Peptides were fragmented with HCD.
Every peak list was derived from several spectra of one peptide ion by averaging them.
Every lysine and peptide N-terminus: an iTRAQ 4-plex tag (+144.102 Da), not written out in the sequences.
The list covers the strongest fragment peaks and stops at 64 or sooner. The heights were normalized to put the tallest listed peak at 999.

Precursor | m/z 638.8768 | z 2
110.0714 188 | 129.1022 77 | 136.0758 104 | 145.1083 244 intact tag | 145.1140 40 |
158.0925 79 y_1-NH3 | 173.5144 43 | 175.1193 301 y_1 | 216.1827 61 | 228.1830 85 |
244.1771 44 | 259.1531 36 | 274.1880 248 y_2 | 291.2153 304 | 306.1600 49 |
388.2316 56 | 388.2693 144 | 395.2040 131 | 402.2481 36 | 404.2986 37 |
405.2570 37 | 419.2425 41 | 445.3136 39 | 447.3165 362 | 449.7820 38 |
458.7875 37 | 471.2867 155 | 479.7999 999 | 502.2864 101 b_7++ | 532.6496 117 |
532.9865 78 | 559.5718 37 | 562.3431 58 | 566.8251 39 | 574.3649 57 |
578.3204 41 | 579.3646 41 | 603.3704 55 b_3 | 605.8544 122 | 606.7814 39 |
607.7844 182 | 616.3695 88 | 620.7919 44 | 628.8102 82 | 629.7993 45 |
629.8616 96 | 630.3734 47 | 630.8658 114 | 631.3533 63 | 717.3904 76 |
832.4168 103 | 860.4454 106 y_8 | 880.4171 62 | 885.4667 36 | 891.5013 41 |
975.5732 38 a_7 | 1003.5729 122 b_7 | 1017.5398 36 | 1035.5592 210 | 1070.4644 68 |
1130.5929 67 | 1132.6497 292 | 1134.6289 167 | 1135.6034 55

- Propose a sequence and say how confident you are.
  {"KGEITGEVR": "99%"}